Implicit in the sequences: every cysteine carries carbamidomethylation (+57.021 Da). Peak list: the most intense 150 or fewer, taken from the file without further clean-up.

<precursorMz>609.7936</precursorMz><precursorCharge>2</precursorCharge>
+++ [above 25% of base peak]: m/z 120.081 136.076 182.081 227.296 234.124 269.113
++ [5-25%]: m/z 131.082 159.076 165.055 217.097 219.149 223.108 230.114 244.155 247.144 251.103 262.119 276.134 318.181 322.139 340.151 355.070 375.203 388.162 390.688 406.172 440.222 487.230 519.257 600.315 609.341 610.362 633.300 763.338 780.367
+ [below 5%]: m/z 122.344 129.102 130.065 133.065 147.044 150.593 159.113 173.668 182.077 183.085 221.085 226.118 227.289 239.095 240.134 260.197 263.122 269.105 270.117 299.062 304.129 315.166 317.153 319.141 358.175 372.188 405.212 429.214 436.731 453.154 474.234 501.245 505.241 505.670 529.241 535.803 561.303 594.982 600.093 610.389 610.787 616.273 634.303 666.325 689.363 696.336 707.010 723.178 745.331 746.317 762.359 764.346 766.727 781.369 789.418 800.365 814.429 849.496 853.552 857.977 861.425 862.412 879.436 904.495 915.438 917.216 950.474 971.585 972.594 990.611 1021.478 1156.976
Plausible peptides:
1. NFGSVQFVASY - confident
Mods: none | Elemental formula: C57H79N13O17 | Calculated monoisotopic mass: 1217.5717 Da | Precursor mass error: +0.8 ppm | Matched intensity: 58% | Backbone bonds with an ion: 9 of 10 | Protein match: Lactadherin (MFGE8, Q08431) | Location: 309-319 | Stretches of unproven order: N1-F2
Marked peaks: 120.081 [immonium F] | 131.082 [internal AS-CO] | 136.076 [immonium Y] | 159.076 [internal AS] | 182.081 [y(1)] | 183.085 [y(1) 13C] | 219.149 [internal FV-CO] | 234.124 [a(2)] | 247.144 [internal FV] | 251.103 [y(2)-H2O] | 262.119 [b(2)] | 263.122 [b(2) 13C] | 269.113 [y(2)] | 270.117 [y(2) 13C] | 276.134 [internal QF] | 315.166 [internal SVQ] | 318.181 [internal FVA] | 319.141 [b(3)] | 322.139 [y(3)-H2O] | 340.151 [y(3)] | 372.188 [internal GSVQ] | 375.203 [internal VQF] | 388.162 [b(4)-H2O] | 405.212 [internal FVAS] | 406.172 [b(4)] | 487.230 [b(5)-H2O] | 505.241 [b(5)] | 616.273 [b(6)-NH3] | 633.300 [b(6)] | 634.303 [b(6) 13C] | 696.336 [y(6)-H2O] | 762.359 [b(7)-H2O] | 763.338 [b(7)-NH3] | 764.346 [b(7)-NH3 13C] | 780.367 [b(7)] | 781.369 [b(7) 13C] | 861.425 [b(8)-H2O] | 862.412 [b(8)-NH3] | 879.436 [b(8)] | 950.474 [b(9)]

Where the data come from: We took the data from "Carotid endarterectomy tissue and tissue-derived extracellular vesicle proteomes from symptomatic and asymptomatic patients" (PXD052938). The sample analysed here came from Homo sapiens. The proteins were cleaved with trypsin. MS/MS on Orbitrap Exploris 480, fragmentation by HCD.